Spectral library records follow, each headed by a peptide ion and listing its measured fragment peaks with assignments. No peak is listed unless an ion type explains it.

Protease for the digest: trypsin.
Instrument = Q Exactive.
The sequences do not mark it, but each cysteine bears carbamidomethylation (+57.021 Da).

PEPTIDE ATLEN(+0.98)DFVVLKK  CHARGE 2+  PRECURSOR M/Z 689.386
286.179 18 b3
388.295 10 y3
473.278 25 y8-H2O++
487.363 23 y4
537.794 22 y9-H2O++
603.342 20 y10++
645.275 13 b6
680.383 11 precursor-H2O++
733.486 27 y6
963.543 100 y8
990.477 5 b9
1074.575 19 y9-H2O
1092.582 42 y9
1205.691 13 y10
Match confidence: probable